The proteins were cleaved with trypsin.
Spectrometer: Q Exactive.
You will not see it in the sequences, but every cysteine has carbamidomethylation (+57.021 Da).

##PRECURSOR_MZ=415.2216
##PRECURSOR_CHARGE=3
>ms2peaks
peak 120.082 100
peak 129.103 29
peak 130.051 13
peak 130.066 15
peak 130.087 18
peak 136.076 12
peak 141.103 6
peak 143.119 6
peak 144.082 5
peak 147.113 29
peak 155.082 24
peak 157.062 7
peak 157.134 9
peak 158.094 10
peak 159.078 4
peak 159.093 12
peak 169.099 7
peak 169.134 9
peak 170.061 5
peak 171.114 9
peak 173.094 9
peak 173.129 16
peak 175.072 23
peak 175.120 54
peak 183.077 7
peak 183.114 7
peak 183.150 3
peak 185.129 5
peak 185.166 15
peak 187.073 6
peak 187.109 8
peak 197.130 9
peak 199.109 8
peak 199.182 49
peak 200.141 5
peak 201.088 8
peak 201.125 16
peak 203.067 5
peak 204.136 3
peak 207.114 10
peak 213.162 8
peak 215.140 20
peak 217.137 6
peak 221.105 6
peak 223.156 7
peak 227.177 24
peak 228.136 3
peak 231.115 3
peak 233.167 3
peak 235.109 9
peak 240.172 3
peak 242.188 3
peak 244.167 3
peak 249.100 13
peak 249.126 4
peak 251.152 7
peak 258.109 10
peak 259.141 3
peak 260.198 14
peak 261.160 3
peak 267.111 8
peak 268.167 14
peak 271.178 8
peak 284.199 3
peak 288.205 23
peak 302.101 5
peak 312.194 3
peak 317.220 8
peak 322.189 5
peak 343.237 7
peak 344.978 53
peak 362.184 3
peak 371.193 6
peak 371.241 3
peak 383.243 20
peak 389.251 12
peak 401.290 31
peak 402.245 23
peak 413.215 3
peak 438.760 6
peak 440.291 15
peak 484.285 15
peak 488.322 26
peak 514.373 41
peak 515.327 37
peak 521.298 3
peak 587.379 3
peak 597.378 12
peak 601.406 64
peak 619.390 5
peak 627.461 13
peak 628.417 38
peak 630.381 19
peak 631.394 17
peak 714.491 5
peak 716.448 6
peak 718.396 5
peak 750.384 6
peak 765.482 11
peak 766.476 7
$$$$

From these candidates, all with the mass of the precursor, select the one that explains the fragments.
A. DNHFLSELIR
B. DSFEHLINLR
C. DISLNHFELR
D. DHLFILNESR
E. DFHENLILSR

B

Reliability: 99%
Matched peaks: 120.082 [immonium F], 158.094 [y1-NH3], 175.072 [a2], 175.120 [y1], 203.067 [b2], 271.178 [y2-NH3], 288.205 [y2], 383.243 [y6++], 402.245 [y3], 438.760 [y7-H2O++], 515.327 [y4], 521.298 [y8++], 628.417 [y5], 765.482 [y6]